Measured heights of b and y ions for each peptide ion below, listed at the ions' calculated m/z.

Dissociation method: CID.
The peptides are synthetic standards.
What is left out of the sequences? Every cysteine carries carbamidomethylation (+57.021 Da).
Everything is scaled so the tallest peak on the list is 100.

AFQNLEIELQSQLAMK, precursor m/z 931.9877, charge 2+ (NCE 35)
- 278.153|9 "y2"
- 349.190|24 "y3"
- 461.214|3 "b4"
- 462.274|27 "y4"
- 574.298|30 "b5"
- 590.333|21 "y5"
- 677.365|88 "y6"
- 703.341|27 "b6"
- 805.424|64 "y7"
- 816.425|45 "b7"
- 822.935|21 "y14++"
- 896.469|6 "y15++"
- 918.508|58 "y8"
- 945.468|21 "b8"
- 1047.550|100 "y9"
- 1058.552|52 "b9"
- 1160.634|76 "y10"
- 1186.610|52 "b10"
- 1273.642|21 "b11"
- 1289.677|73 "y11"
- 1401.701|21 "b12"
- 1402.761|21 "y12"
- 1514.785|42 "b13"
- 1516.804|15 "y13"
- 1585.822|42 "b14"
- 1716.863|27 "b15"

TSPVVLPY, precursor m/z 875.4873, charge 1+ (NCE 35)
- 279.134|5 "y2"
- 385.208|1 "b4"
- 392.218|10 "y3"
- 484.277|9 "b5"
- 491.286|3 "y4"
- 597.361|100 "b6"
- 687.408|15 "y6"
- 694.413|19 "b7"

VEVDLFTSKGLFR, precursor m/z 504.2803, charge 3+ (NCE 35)
- 229.118|8 "b2"
- 478.272|2 "y8++"
- 492.293|1 "y4"
- 534.814|6 "y9++"
- 592.327|8 "y10++"
- 641.861|100 "y11++"
- 706.383|17 "y12++"
- 707.420|4 "y6"